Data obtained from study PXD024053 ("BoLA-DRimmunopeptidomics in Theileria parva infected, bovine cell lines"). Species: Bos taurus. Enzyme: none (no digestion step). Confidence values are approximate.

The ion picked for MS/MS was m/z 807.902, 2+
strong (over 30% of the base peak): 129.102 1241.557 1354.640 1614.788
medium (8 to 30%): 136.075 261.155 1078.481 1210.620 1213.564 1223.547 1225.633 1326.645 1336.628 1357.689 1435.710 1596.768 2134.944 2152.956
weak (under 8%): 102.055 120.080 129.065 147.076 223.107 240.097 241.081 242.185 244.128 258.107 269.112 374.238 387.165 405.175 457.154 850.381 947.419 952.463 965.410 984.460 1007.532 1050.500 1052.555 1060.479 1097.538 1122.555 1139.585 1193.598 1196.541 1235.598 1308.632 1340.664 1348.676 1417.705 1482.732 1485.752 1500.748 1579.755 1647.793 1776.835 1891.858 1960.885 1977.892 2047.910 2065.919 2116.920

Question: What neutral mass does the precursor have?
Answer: (m/z − 1.00728) × 2 = 1613.789 Da.

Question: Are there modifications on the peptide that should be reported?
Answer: No, none to report.

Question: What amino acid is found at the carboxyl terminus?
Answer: Residue: asparagine (N).

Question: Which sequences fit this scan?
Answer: EQFASMRDLYIKN
ID confidence: firm

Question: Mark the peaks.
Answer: 102.055 -> a1, 120.080 -> imm(F), 136.075 -> imm(Y), 240.097 -> b2-H2O, 241.081 -> b2-NH3, 242.185 -> int IK, 244.128 -> y2-NH3, 258.107 -> b2, 261.155 -> y2, 374.238 -> y3, 387.165 -> b3-H2O, 405.175 -> b3, 850.381 -> b7, 965.410 -> b8, 1052.555 -> y8, 1060.479 -> b9-H2O, 1122.555 -> y9-NH3, 1139.585 -> y9, 1193.598 -> y10-NH3, 1210.620 -> y10, 1213.564 -> a10, 1223.547 -> b10-H2O, 1241.557 -> b10, 1326.645 -> a11, 1336.628 -> b11-H2O, 1340.664 -> y11-NH3, 1354.640 -> b11, 1357.689 -> y11, 1482.732 -> b12, 1485.752 -> y12, 1614.788 -> precursor

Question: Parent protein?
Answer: Ras-related protein Rap-2c (RAP2C, Q08DI5), residues 62 to 74 (shared; other genes: 2).

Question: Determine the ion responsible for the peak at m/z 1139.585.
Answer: The identity of the m/z 1139.585 peak is y9: the last 9 residues (SMRDLYIKN), charge 1+.

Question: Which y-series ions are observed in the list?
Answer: y2, y3, y8, y9, y10, y11 and y12.